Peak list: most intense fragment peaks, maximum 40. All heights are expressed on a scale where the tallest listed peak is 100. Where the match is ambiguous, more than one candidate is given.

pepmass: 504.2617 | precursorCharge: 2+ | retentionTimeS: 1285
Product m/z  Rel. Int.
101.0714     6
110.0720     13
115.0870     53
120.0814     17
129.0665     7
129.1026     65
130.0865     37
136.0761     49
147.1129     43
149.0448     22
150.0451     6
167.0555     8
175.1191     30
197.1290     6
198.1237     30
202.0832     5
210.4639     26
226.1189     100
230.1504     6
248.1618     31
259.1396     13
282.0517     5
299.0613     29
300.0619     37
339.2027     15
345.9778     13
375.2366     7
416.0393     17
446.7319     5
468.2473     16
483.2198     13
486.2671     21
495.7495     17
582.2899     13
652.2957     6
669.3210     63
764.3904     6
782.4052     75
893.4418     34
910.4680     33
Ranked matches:
* PQISNGYTK: 0.99
PTMs: none
Protein's organism: Clostridioides difficile
Specificity: one end was not made by the enzyme
Annotated peaks: Imm-Q at 101.0714, y1-H2O at 129.1026, y1-NH3 at 130.0865, Imm-Y at 136.0761, y1 at 147.1129, a2 at 198.1237, int SN at 202.0832, b2 at 226.1189, y2-H2O at 230.1504, y2 at 248.1618, b3 at 339.2027, y8-H2O(2+) at 446.7319, y4 at 468.2473, precursor-NH3(2+) at 495.7495, y5 at 582.2899, y6-NH3 at 652.2957, y6 at 669.3210, y7-H2O at 764.3904, y7 at 782.4052, y8-NH3 at 893.4418, y8 at 910.4680

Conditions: Sample: Clostridioides difficile 630. Sample details: strain: 630; material: spores; extract: total spore proteins, urea 8 M. Proteolytic enzyme: trypsin. Setup: Q Exactive HF, HCD.